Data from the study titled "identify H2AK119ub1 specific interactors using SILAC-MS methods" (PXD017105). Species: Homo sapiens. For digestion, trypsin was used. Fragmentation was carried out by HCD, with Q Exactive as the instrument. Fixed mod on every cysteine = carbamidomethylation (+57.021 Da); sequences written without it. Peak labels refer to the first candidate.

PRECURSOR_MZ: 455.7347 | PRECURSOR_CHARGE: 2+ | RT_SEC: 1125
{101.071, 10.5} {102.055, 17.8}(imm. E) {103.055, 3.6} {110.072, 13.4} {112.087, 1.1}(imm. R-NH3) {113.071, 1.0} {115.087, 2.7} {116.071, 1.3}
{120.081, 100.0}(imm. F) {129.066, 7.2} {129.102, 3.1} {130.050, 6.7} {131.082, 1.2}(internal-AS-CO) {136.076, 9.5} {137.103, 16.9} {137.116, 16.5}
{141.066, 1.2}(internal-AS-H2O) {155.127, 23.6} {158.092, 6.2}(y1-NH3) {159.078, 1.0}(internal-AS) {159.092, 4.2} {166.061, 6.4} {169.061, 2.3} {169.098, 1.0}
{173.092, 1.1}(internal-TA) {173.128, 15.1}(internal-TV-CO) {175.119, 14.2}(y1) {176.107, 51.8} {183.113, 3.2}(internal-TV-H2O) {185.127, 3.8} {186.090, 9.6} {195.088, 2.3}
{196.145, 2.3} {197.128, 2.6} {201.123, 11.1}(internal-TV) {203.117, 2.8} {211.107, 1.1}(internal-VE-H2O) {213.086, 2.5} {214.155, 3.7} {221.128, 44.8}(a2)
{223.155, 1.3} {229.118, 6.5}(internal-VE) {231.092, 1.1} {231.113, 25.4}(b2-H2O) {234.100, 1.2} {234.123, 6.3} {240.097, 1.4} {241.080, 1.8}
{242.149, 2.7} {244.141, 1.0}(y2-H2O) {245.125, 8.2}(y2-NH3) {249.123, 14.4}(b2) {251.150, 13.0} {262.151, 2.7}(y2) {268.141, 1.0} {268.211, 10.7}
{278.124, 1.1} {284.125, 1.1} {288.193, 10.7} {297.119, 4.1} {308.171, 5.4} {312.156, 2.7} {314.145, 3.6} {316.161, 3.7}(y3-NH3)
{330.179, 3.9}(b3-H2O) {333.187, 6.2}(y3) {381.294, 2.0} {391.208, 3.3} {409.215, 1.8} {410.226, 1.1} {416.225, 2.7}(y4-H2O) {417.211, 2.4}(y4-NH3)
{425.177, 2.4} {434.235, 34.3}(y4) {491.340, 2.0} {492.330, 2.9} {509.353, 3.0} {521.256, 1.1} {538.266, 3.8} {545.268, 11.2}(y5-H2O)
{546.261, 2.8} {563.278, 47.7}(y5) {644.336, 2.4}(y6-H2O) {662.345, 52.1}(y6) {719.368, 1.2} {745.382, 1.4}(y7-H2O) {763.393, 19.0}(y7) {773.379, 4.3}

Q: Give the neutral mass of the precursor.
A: Computed: 909.455 Da. Method: (m/z − 1.00728) × 2.

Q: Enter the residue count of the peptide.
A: Its length is 8 residues.

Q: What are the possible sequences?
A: FTVETASR
Chance of being right: 0.99

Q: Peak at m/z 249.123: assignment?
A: m/z 249.123 is b2: the first 2 residues (FT), charge 1+.

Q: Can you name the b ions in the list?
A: b2.

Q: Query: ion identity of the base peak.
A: The annotation at m/z 120.081 is imm. F, which stands for the immonium ion of phenylalanine.

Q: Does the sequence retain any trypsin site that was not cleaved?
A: Missed cleavages: none.